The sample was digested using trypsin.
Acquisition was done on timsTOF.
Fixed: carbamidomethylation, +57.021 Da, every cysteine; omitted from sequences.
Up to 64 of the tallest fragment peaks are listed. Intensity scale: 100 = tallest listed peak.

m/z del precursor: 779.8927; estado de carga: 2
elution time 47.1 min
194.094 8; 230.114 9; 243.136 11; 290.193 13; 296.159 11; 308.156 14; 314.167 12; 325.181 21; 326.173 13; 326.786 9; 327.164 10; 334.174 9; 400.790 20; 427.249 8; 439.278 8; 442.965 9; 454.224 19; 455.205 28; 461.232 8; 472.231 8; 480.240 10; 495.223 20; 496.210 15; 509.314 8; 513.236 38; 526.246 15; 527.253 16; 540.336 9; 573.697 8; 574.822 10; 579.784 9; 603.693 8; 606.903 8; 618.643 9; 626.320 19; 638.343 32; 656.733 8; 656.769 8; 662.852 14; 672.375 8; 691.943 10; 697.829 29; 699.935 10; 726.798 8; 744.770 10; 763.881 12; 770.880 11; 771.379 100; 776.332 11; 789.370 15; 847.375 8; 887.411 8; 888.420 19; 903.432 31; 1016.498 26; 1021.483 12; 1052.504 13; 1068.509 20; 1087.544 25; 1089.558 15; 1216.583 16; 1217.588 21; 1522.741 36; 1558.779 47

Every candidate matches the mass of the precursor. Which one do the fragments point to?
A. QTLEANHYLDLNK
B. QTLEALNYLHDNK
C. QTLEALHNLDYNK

B.

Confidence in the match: secure, 99%
Annotation: [(230.114, "b2"), (296.159, "LEA-H2O internal"), (314.167, "LEA internal"), (325.181, "b3-H2O"), (326.173, "b3-NH3"), (427.249, "LEAL internal"), (454.224, "b4-H2O"), (455.205, "b4-NH3"), (472.231, "b4"), (495.223, "y4-H2O"), (496.210, "y4-NH3"), (513.236, "y4"), (526.246, "b5-NH3"), (626.320, "y5"), (638.343, "b6-H2O"), (697.829, "b12-H2O²⁺"), (770.880, "p-H2O²⁺"), (771.379, "p-NH3²⁺"), (789.370, "y6"), (903.432, "y7"), (1016.498, "y8"), (1087.544, "y9"), (1216.583, "y10"), (1217.588, "y10 13C"), (1558.779, "p")]